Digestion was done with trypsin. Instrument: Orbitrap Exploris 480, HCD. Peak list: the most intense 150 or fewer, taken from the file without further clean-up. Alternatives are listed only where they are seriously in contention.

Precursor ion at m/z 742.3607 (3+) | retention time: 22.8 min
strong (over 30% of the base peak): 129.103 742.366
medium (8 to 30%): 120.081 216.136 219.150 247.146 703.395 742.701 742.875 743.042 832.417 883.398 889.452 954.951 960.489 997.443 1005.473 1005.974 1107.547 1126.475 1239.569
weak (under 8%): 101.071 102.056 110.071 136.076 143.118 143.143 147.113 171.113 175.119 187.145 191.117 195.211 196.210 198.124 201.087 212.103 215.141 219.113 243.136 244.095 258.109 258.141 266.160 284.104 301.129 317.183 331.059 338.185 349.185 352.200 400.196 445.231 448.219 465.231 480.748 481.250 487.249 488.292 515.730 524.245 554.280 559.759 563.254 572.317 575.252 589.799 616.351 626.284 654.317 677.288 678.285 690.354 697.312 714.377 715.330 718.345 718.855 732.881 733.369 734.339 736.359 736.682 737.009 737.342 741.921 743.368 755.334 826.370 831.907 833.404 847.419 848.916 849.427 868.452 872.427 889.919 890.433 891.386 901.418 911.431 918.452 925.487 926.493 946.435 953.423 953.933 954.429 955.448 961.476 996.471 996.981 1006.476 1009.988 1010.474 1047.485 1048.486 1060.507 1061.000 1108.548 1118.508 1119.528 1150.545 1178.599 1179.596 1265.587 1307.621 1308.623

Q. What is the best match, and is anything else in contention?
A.
1. SKTMN(deam)NLQEAFAGESQANRK (95%)

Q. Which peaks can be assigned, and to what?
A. y1-H2O at 129.103 | y8 at 889.452 | y18^2+i at 1005.974 | y18^2 at 1005.473 | imm. F at 120.081 | y9 at 960.489 | b2 at 216.136 | y7 at 832.417 | y10 at 1107.547 | y17^2 at 954.951 | y6 at 703.395 | y18^2+2i at 1006.476 | y10^2 at 554.280 | y17^2+i at 955.448 | b10 at 1118.508 | b18-NH3^2+i at 953.933 | y9^2 at 480.748 | p-NH3^3 at 736.682 | b18-NH3^2 at 953.423 | b18-NH3^2+2i at 954.429 | y15^2 at 831.907 | p-H2O^3 at 736.359 | y12 at 1307.621 | y11 at 1178.599 | y10+i at 1108.548 | b8 at 918.452 | b9 at 1047.485 | y18-H2O^2 at 996.471 | y12+i at 1308.623 | y11+i at 1179.596 | y19-H2O^2+i at 1061.000 | y17-NH3^2 at 946.435 | y9^2+i at 481.250 | y1 at 147.113 | y11^2 at 589.799 | b10^2 at 559.759 | y8^2 at 445.231 | y19-H2O^2 at 1060.507 | y12^2 at 654.317 | b9^2 at 524.245 | y13^2 at 718.345 | b5 at 563.254 | b9+i at 1048.486 | y18-H2O^2+i at 996.981 | y4 at 488.292 | QE internal at 258.109 | y5 at 616.351 | b8-NH3 at 901.418 | y8-NH3 at 872.427 | imm. Q at 101.071 | b11 at 1265.587 | imm. E at 102.056 | b4 at 448.219 | b9-NH3^2 at 515.730 | b3 at 317.183 | y6^2 at 352.200 | b13^2 at 697.312 | AF internal at 219.113 | b6 at 677.288 | EA internal at 201.087 | b2-H2O at 198.124 | AF-CO internal at 191.117